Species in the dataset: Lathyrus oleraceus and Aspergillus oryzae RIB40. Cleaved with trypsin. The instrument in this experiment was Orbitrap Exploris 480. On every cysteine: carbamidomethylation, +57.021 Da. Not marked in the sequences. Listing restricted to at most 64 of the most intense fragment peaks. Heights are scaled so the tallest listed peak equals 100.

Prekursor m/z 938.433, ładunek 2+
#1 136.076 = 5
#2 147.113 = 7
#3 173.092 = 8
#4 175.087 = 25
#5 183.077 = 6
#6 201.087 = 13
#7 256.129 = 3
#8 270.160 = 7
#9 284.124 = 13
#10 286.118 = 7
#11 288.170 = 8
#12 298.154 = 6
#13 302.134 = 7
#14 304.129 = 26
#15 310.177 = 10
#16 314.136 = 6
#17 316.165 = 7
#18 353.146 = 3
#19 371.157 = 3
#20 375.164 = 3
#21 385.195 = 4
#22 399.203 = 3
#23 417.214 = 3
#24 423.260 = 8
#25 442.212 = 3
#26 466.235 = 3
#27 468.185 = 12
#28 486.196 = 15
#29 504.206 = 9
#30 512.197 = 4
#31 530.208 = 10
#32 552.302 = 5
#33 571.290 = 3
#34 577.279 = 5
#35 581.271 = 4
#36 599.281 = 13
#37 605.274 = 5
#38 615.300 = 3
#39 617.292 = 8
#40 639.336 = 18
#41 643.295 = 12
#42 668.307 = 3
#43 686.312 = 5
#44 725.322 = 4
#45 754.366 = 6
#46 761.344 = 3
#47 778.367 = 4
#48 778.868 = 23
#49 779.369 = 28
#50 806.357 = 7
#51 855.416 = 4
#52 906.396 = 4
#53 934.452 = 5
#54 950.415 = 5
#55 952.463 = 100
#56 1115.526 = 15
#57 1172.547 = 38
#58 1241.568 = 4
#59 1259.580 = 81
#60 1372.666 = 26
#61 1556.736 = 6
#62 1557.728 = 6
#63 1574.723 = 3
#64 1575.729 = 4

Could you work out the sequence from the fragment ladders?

The uncharged mass of the precursor at m/z 938.433 (2+) is 1874.851 Da.

Here is the y series, read from the C-terminus and starting from water plus a proton (19.018):
y1 147.113: +128.095 = K
y2 310.177: +163.064 = Y
y3 423.260: +113.083 = L/I
y4 552.302: +129.042 = E
y5 639.336: +87.034 = S
y6 754.366: +115.030 = D
y7 855.416: +101.050 = T
y8 952.463: +97.047 = P
y9 1115.526: +163.063 = Y
y10 1172.547: +57.021 = G
y11 1259.580: +87.033 = S
y12 1372.666: +113.086 = L/I
y? 1574.723: +202.057 = maybe D + S; order not shown
What is left from the last y ion to MH+: 301.14 = a gap of unknown composition

Series: b; read from: N-terminus; start: a proton (1.007):
b2 201.087: +200.080 = maybe A + E; order not shown
b3 302.134: +101.047 = T
b? 504.206: +202.072 = maybe A + M, or D + S; order not shown
b? 617.292: +113.086 = L/I
b? 761.344: +144.052 = maybe G + S; order not shown

Putting the steps together: <gap 200.080>T<gap 202.072>LSGYPTDSELYK. This is not a full sequence. Leu and Ile weigh the same, so both are written L.

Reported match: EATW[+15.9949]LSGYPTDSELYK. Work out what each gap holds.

200.080 Da is EA, whose residues add up to 200.080.
202.072 Da is W[+15.9949], whose residues add up to 202.074.
The peptide's calculated mass is 1874.857 Da.

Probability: 90%
Fragment annotation:
136.08: Y immonium
147.11: y1
173.09: a2
183.08: b2-H2O
201.09: b2
284.12: b3-H2O
286.12: internal-TW[+15.9949]-H2O
288.17: internal-W[+15.9949]L-CO
302.13: b3
304.13: internal-TW[+15.9949]
310.18: y2
314.14: internal-PTD
316.17: internal-W[+15.9949]L
375.16: internal-ATW[+15.9949]
399.20: internal-TW[+15.9949]L-H2O
417.21: internal-TW[+15.9949]L
423.26: y3
486.20: b4-H2O
504.21: b4
530.21: internal-PTDSE
552.30: y4
599.28: b5-H2O
617.29: b5
639.34: y5
643.30: internal-PTDSEL
686.31: b6-H2O
754.37: y6
761.34: b7
778.87: y13-H2O²⁺
779.37: y13-NH3²⁺
855.42: y7
906.40: b8-H2O
934.45: y8-H2O
952.46: y8
1115.53: y9
1172.55: y10
1241.57: y11-H2O
1259.58: y11
1372.67: y12
1556.74: y13-H2O
1557.73: y13-NH3
1574.72: y13
1575.73: y13 iso1